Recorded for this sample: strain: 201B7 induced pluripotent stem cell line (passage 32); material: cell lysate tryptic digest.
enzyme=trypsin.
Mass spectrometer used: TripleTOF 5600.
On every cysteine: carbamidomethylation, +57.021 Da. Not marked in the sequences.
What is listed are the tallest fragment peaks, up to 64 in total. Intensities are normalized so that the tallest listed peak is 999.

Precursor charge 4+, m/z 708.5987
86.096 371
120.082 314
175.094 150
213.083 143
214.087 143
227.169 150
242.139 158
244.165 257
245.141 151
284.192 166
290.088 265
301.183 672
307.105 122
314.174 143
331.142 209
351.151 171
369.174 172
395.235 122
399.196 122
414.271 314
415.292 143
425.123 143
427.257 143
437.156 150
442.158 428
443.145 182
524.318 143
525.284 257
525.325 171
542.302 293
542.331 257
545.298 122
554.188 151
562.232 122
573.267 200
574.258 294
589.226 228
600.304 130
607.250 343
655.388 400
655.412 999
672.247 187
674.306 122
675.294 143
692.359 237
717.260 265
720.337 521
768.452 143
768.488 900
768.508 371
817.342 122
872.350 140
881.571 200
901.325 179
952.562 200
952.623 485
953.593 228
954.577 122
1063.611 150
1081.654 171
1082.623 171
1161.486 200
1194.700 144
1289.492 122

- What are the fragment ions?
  {"86.096": "imm(L/I)", "120.082": "imm(F)", "244.165": "y2", "284.192": "b3", "301.183": "y3", "331.142": "GLC internal", "414.271": "y4", "427.257": "LEAL internal", "442.158": "PDND internal", "542.331": "y5", "573.267": "b5", "655.412": "y6", "720.337": "b6", "768.508": "y7", "881.571": "y8", "952.623": "y9", "1081.654": "y10", "1161.486": "b10"}

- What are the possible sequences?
  LGLCEFPDNDQFSNLEALLIQIGPK (99%)

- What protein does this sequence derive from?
  DNA mismatch repair protein Msh2 (MSH2, P43246), residues 173 to 197.

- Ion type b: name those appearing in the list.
  b3, b5, b6 and b10.

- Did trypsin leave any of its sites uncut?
  No.

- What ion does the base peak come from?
  What appears at m/z 655.412 is y6, namely the last 6 residues (IQIGPK), charge 1+.